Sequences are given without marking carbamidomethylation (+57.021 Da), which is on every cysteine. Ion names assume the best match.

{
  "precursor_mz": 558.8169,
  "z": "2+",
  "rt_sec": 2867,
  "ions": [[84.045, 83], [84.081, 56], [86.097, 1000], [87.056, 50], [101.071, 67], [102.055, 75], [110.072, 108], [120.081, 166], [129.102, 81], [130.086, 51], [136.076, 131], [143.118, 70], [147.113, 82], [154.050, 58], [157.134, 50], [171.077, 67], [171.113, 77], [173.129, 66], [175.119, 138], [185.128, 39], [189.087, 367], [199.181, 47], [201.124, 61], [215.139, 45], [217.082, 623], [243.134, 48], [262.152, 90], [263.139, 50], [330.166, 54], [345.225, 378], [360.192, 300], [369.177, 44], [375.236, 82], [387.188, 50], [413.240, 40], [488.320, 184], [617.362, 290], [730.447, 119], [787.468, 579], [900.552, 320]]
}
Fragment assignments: 175.119 y(1); 262.152 y(2); 375.236 y(3); 488.320 y(4); 617.362 y(5); 730.447 y(6); 787.468 y(7); 900.552 y(8); 217.082 b(2); 330.166 b(3); 387.188 b(4); 369.177 b(4)-H2O; 189.087 a(2); 143.118 internal LG-CO; 171.113 internal LG; 173.129 internal IS-CO; 201.124 internal IS; 215.139 internal EL-CO; 243.134 internal EL; 413.240 internal ELGL; 84.045 imm E-H2O; 86.097 imm L/I; 102.055 imm E
Peptide candidates:
* SELGLELISR, 0.99
Modified residues: none
Chemical formula: C48H85N13O17
Precursor error: +0.5 ppm
Protein's organism: Cupriavidus necator
Neutral mass: 1115.619 Da
Order taken from the database: S1-E2

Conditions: Organism(s): Cupriavidus necator H16. Enzyme: trypsin. The peptide ions were fragmented by HCD; the mass spectrometer was Q Exactive HF.